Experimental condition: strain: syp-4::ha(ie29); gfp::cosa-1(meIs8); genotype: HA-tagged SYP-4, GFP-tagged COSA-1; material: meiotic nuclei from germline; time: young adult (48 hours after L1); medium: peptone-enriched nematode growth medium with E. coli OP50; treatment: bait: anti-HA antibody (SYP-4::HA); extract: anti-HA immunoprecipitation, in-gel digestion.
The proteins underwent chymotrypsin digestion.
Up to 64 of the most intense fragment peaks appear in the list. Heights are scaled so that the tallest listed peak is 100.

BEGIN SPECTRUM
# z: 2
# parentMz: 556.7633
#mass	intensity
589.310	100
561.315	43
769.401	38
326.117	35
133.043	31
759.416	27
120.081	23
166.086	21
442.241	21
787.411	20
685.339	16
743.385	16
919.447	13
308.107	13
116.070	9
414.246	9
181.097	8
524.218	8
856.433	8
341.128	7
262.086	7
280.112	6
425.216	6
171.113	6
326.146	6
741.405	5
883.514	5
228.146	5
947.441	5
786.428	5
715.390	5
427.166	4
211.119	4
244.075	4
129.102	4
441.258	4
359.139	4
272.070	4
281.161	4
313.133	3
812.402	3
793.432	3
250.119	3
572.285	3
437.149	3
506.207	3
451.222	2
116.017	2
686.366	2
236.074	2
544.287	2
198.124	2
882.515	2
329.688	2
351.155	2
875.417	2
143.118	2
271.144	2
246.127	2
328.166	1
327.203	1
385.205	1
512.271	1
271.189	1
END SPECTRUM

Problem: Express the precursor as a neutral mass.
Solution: In daltons, 1111.512, from (m/z − 1.00728) × 2.

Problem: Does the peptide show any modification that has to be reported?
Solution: Yes, the peptide has carbamidomethylation on C8.

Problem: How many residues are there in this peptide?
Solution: A total of 9 residues.

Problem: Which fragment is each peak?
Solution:
ion	m/z
y1	166.086
y2	326.117
y3	427.166
y4	524.218
b2	228.146
b4	442.241
b5	589.310
b6	686.366
b7	787.411
b8	947.441
y2-H2O	308.107
y4-H2O	506.207
b2-NH3	211.119
b3-NH3	326.146
b4-NH3	425.216
b5-NH3	572.285
b7-H2O	769.401
b7-H2O(2+)	385.205
a4	414.246
a5	561.315
a7	759.416
a8	919.447
internal-TC(+57.02)-H2O	244.075
internal-TC(+57.02)	262.086
internal-PTC(+57.02)-H2O	341.128
internal-PTC(+57.02)	359.139
immonium F	120.081
immonium C(cam)	133.043

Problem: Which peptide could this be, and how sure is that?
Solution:
1. ARDVFPTC(+57.02)F (99%)

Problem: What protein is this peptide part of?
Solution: Mitochondrial import receptor subunit TOM40 homolog (tomm-40, Q18090), residues 28 to 36.